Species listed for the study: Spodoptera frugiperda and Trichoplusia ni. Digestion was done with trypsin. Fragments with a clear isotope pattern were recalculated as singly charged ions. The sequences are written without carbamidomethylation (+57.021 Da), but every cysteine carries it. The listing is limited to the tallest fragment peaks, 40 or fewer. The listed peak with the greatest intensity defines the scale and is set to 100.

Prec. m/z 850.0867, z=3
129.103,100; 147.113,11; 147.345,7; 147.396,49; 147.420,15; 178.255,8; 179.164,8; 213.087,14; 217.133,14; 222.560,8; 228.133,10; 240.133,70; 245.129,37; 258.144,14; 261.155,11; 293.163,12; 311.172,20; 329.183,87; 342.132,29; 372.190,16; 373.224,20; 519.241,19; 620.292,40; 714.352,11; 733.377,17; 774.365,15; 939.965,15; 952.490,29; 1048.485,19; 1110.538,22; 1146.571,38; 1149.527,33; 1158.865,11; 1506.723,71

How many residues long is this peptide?
Residue count: 22.

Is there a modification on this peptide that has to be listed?
The answer is no.

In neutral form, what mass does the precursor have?
2547.238 Da, the result of (m/z minus 1.00728) times 3.

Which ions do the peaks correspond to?
147.113 y1 | 261.155 y2 | 519.241 y4 | 620.292 y5 | 733.377 y6 | 1048.485 y9 | 1149.527 y10 | 1506.723 y13 | 939.965 y16(2+) | 1110.538 y19(2+) | 258.144 b2 | 329.183 b3 | 129.103 y1-H2O | 372.190 y3-H2O | 240.133 b2-H2O | 311.172 b3-H2O | 213.087 int(PD) | 217.133 int(PF-CO) | 245.129 int(PF) | 342.132 int(PDE) | 373.224 int(PFK)

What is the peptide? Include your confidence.
EKAPDEPFKPFLTDEAITEENK
Est. probability: 99%

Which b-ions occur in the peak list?
b2 and b3.

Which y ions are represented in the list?
y1, y2, y4, y5, y6, y9, y10, y13, y16 and y19.

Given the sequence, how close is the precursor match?
Calculation gives m/z 850.0866, hence an error of +0.1 ppm.

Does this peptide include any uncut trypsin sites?
1 missed, following K2.